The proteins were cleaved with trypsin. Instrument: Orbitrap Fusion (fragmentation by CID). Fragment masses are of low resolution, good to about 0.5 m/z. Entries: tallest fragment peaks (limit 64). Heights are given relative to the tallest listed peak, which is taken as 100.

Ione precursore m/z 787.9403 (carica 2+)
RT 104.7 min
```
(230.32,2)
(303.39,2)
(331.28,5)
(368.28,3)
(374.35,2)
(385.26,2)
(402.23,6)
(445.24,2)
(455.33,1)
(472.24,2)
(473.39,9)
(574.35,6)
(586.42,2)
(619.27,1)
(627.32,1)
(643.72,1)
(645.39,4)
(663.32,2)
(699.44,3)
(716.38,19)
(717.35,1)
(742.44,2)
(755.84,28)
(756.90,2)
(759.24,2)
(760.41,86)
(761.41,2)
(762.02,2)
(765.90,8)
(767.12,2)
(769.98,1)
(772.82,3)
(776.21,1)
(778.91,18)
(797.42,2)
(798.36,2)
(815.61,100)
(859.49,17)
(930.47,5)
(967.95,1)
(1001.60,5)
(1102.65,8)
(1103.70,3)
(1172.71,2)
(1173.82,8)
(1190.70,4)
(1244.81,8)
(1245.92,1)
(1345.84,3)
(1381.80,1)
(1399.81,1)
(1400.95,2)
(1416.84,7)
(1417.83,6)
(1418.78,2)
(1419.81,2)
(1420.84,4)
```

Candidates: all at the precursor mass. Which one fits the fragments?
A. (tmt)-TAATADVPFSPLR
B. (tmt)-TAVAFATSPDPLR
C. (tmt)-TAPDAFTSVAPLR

The answer is (tmt)-TAATADVPFSPLR, option A. The matched b and y ions number 19 for A, 7 for B and 7 for C.

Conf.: secure
Marked peaks: [(303.39, "a1"), (331.28, "b1"), (368.28, "y3-NH3"), (374.35, "a2"), (402.23, "b2"), (472.24, "y4"), (473.39, "b3"), (574.35, "b4"), (645.39, "b5"), (699.44, "y6-NH3"), (716.38, "y6"), (717.35, "y6 isotope"), (742.44, "b6-H2O"), (760.41, "b6"), (761.41, "b6 isotope"), (778.91, "precursor-H2O(2+)"), (797.42, "y7-H2O"), (815.61, "y7"), (859.49, "b7"), (930.47, "y8"), (1001.60, "y9"), (1102.65, "y10"), (1172.71, "b10-H2O"), (1173.82, "y11"), (1190.70, "b10"), (1244.81, "y12"), (1245.92, "y12 isotope")]